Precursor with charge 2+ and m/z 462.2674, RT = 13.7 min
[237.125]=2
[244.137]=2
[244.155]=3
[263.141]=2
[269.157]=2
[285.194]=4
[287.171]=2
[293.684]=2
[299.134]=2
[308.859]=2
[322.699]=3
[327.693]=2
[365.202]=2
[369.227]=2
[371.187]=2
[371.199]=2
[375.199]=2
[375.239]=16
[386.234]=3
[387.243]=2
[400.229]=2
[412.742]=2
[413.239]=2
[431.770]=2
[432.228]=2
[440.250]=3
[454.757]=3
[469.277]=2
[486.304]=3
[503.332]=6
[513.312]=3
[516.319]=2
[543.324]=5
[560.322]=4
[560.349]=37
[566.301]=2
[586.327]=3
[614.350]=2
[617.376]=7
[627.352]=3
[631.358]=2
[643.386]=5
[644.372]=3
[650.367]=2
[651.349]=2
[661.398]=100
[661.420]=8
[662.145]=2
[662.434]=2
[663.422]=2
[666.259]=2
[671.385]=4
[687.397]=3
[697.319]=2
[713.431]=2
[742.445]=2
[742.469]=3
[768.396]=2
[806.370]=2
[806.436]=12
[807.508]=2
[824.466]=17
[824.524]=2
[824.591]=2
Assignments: {"b2+": 263.14, "int(GKV)": 285.19, "int(TGK)": 287.17, "y3+": 375.24, "y7++": 412.74, "y4-NH3+": 486.30, "y4+": 503.33, "y5-NH3+": 543.32, "y5+": 560.35, "y6-H2O+": 643.39, "y6-NH3+": 644.37, "y6+": 661.40, "y7-H2O+": 806.44, "y7+": 824.47}
Candidate sequences:
1. VYTGKVTR: 0.99
Mods: none; Monoisotopic mass: 922.5236 Da; Matched intensity: 64%; Cleavages seen: 5 of 7; From protein: Polyribonucleotide nucleotidyltransferase (pnp, Q8X9M3); Species: Escherichia coli; Stretches of unproven order: V6-R8

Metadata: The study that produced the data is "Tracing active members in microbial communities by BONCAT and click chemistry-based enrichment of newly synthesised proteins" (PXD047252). Species in the dataset: Saccharomyces cerevisiae and Escherichia coli str. K-12 substr. W3110. Conditions of this sample: extract: newly synthesised protein eluate (amino acid-blocked streptavidin beads). Proteolytic enzyme: trypsin. Instrument of acquisition: Bruker Daltonics timsTOF series.